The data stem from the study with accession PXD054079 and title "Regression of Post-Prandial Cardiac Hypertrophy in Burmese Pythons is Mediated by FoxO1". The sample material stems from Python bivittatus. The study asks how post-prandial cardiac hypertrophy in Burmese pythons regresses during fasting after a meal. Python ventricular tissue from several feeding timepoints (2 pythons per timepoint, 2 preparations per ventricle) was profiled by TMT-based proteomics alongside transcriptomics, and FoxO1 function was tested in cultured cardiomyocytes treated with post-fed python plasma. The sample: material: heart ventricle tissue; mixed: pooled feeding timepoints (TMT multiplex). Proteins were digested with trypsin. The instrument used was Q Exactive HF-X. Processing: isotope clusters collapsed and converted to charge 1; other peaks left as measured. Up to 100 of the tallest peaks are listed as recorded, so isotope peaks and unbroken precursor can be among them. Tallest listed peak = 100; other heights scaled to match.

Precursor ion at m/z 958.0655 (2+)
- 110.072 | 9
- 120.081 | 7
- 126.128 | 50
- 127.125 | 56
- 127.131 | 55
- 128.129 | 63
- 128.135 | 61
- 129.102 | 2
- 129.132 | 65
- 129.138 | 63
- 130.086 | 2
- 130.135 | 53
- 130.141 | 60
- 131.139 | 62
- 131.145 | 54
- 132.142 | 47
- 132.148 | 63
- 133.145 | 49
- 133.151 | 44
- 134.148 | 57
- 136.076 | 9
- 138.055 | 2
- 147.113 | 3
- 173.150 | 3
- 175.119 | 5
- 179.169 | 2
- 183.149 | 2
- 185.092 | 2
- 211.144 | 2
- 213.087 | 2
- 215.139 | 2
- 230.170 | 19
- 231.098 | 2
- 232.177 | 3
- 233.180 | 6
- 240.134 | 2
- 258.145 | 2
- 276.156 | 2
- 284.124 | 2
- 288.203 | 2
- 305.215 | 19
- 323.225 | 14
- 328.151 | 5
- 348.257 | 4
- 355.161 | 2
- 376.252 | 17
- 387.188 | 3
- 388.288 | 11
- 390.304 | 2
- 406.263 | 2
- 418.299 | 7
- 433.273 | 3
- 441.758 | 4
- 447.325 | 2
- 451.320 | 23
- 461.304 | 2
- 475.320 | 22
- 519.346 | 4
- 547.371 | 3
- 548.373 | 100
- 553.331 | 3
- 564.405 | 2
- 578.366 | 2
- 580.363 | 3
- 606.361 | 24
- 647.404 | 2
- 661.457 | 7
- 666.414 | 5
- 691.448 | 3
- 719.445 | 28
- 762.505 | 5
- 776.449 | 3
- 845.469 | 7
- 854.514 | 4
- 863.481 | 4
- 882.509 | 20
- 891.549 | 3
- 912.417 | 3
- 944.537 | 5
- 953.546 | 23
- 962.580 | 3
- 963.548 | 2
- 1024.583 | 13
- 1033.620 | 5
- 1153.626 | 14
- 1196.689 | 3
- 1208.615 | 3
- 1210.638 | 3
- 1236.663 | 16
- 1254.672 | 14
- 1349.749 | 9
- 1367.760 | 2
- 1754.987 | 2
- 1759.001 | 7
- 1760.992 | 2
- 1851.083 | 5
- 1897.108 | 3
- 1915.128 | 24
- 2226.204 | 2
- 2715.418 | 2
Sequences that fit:
1) (+304.21)-AVMLYAAETIPK(+304.21) (very strong)
Chemical formula: C76[13C]14H149N15[15N]4O23S
Theoretical neutral mass: 1914.1146 Da
Share of listed intensity explained: 87%
Bond coverage: 11 of 11
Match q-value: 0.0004
Neutral mass: 1914.116 Da
Order not fixed by the main ion series: none
Assigned peaks:
ion	m/z
reporter	126.128
reporter	127.125
reporter	127.131
reporter	128.129
reporter	128.135
reporter	129.132
reporter	129.138
reporter	130.135
reporter	130.141
reporter	131.139
reporter	131.145
reporter	132.142
reporter	132.148
reporter	133.145
reporter	133.151
reporter	134.148
imm(Y)	136.076
internal IP-28	183.149
internal IP	211.144
internal ET-18	213.087
internal TI	215.139
internal ET	231.098
intact tag	305.215
a1	348.257
b1	376.252
a2	447.325
y1	451.320
b2	475.320
y2	548.373
a3	578.366
b3	606.361
y3	661.457
a4	691.448
b4	719.445
y4	762.505
a5	854.514
b5	882.509
y5	891.549
b6	953.546
y6	962.580
b7	1024.583
y7	1033.620
b8	1153.626
y8	1196.689
b9-18	1236.663
b9	1254.672
b10-18	1349.749
b10	1367.760
precursor	1915.128